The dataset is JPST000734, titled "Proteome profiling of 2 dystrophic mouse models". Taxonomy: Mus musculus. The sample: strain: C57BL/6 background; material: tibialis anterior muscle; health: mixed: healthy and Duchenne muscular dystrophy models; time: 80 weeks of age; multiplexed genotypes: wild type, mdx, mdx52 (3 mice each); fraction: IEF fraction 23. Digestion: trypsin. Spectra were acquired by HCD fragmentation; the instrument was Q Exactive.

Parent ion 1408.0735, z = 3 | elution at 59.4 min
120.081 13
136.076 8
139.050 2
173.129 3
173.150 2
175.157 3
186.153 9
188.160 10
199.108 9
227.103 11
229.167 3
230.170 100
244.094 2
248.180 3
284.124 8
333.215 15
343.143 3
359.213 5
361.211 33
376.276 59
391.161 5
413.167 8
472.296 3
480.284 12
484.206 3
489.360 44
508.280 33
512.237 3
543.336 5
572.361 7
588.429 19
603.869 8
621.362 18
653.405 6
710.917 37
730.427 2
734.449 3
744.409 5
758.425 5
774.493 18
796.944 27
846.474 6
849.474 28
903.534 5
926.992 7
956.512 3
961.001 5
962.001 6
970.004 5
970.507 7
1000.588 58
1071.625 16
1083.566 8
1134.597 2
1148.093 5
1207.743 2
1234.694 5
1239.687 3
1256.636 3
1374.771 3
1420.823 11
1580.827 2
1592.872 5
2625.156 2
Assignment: [+229.1629]-MFIIDK[+229.1629]VDGDVC[+57.0215]SLNEFSITGSTYAPEGEVLK[+229.1629]
Reliability: 99%
Other candidates: n/a
Molecular formula: C180[13C]12H304N39[15N]3O59S2
Precursor mass error: +3.6 ppm
Explained intensity: 88%
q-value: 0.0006
Protein: Sarcoplasmic/endoplasmic reticulum calcium ATPase 1 (Atp2a1, Q8R429)
Protein's organism: Mus musculus
Order not fixed by the main ion series: G9-D10, C12-S13, L14-N15, F17-I19, T20-T23, G28-E29
What each peak is:
120.081 13 Imm-F
136.076 8 Imm-Y
139.050 2 ?
173.129 3 ?
173.150 2 ?
175.157 3 ?
186.153 9 ?
188.160 10 ?
199.108 9 int(PE-CO)
227.103 11 int(PE)
229.167 3 ?
230.170 100 cleaved tag
244.094 2 int(NE)
248.180 3 ?
284.124 8 int(PEG)
333.215 15 a1+
343.143 3 ?
359.213 5 ?
361.211 33 b1+
376.276 59 y1+
391.161 5 int(NEF)
413.167 8 int(PEGE)
472.296 3 ?
480.284 12 a2+
484.206 3 ?
489.360 44 y2+
508.280 33 b2+
512.237 3 int(PEGEV)
543.336 5 ?
572.361 7 int(DK[+229.1629]V)
588.429 19 y3+
603.869 8 b6++
621.362 18 b3+
653.405 6 b7++
710.917 37 b8++
730.427 2 b9-H2O++
734.449 3 b4+
744.409 5 ?
758.425 5 ?
774.493 18 y5+
796.944 27 b10++
846.474 6 b11++
849.474 28 b5+
903.534 5 y6+
926.992 7 ?
956.512 3 ?
961.001 5 b13-H2O++
962.001 6 ?
970.004 5 b13++
970.507 7 b13++ 13C
1000.588 58 y7+
1071.625 16 y8+
1083.566 8 b15++
1134.597 2 ?
1148.093 5 b16++
1207.743 2 ?
1234.694 5 y9+
1239.687 3 ?
1256.636 3 b18-NH3++
1374.771 3 ?
1420.823 11 b8+
1580.827 2 y13+
1592.872 5 b10+
2625.156 2 ?